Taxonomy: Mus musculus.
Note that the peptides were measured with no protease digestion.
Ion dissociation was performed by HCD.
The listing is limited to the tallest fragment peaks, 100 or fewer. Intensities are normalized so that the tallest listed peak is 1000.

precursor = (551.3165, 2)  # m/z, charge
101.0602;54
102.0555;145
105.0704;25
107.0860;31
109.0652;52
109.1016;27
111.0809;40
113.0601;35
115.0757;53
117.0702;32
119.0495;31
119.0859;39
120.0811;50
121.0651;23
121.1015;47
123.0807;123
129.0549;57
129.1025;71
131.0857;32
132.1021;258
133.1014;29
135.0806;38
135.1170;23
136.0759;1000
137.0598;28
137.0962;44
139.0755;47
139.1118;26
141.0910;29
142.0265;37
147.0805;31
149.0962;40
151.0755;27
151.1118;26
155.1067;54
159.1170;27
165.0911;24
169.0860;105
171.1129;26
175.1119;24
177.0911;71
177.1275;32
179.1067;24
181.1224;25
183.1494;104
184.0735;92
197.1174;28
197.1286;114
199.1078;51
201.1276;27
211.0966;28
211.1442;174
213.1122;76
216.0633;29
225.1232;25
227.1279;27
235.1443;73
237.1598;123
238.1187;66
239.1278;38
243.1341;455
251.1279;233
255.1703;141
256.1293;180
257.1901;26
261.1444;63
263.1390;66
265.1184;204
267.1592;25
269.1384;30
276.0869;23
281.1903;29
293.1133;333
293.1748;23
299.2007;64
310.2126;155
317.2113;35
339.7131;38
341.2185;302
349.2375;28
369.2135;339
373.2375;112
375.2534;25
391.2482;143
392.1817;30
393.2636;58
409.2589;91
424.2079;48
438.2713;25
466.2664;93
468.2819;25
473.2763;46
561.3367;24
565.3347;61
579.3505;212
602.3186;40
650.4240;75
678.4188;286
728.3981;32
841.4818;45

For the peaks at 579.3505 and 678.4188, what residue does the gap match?
The residue mass of valine (V) is 99.0684, which matches the gap of 99.0683.

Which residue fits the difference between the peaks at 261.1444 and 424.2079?
Here the gap is 163.0635, a match for tyrosine (Y) with its residue mass of 163.0633.

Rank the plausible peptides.
1. PTGIPIVYEL	secure, 99%

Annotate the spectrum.
| m/z | ion |
|---|---|
| 102.0555 | Imm-E |
| 132.1021 | y1 |
| 136.0759 | Imm-Y |
| 171.1129 | a2 |
| 199.1078 | b2 |
| 238.1187 | b3-H2O |
| 243.1341 | y2-H2O |
| 256.1293 | b3 |
| 261.1444 | y2 |
| 310.2126 | int. PIV |
| 341.2185 | a4 |
| 369.2135 | b4 |
| 392.1817 | int. VYE |
| 424.2079 | y3 |
| 438.2713 | a5 |
| 466.2664 | b5 |
| 473.2763 | int. PIVY |
| 561.3367 | b6-H2O |
| 579.3505 | b6 |
| 602.3186 | int. PIVYE |
| 650.4240 | a7 |
| 678.4188 | b7 |
| 841.4818 | b8 |